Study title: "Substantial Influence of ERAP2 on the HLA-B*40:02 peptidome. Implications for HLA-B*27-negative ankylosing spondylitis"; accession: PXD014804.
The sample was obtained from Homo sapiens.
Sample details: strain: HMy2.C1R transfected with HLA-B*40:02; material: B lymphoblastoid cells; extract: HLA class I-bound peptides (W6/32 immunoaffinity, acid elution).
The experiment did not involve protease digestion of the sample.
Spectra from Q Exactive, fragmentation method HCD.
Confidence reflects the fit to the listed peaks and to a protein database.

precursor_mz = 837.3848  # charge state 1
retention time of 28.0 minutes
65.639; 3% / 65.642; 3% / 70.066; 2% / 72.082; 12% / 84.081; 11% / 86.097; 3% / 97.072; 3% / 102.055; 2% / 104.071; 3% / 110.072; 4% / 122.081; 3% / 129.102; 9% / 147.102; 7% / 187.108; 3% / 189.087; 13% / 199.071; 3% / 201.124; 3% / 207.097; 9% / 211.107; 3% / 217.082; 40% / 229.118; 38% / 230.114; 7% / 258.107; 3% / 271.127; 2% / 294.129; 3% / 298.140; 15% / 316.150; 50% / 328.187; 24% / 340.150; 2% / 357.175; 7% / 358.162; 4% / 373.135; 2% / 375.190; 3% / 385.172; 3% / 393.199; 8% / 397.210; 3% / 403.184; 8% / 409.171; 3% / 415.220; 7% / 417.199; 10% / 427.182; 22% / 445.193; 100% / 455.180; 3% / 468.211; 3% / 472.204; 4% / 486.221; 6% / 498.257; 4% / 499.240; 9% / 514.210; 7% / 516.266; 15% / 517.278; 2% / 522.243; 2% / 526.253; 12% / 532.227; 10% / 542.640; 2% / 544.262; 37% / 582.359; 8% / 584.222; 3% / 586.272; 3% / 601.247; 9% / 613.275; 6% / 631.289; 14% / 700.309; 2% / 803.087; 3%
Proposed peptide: SEVEVSST - firm, 99%
Mods: none
Intensity explained: 71%
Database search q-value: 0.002
Precursor neutral mass: 836.378 Da
Order not shown by the fragments: S1-E2, S7-T8
Identified fragments:
y2 +ST	207.097
y3 +S	294.129
y4 +V	393.199
y5 +E	522.243
b2 +SE	217.082
b3 +V	316.150
b4 +E	445.193
b5 +V	544.262
b6 +S	631.289
y4-H2O	375.190
b4-H2O	427.182
b5-H2O	526.253
b7-H2O	700.309
a2	189.087
a4	417.199
a5	516.266
int. VS	187.108
int. EV-CO	201.124
int. EV-H2O	211.107
int. EV	229.118
int. VEV	328.187
int. EVE-H2O	340.150
int. EVE	358.162
int. EVSS	403.184
int. VEVS	415.220
immonium V	72.082
immonium E	102.055